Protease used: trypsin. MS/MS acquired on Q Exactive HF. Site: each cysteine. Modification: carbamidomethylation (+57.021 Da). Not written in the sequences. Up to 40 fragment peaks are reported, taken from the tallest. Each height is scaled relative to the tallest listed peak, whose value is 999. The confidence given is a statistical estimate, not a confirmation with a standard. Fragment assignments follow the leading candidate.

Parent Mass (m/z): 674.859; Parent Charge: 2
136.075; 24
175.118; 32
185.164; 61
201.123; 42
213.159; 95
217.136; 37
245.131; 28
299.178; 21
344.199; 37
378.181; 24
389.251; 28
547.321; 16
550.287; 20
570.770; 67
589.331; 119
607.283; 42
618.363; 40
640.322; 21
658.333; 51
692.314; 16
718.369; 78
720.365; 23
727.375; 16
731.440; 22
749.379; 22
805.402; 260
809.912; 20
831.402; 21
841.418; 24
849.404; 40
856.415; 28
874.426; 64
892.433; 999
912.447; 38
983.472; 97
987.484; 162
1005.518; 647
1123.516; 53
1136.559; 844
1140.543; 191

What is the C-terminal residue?
Residue: arginine (R).

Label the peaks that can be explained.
{"y1": 175.118, "a2": 185.164, "int. LS": 201.123, "b2": 213.159, "int. LM-CO": 217.136, "int. LM": 245.131, "b3": 344.199, "y3": 389.251, "y5": 589.331, "y6": 718.369, "y7": 805.402, "y8-H2O": 874.426, "y8": 892.433, "y9": 1005.518, "y10": 1136.559}

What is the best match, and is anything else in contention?
VLMLSSEAETLR
Confidence: 99%

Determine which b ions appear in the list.
b2 and b3.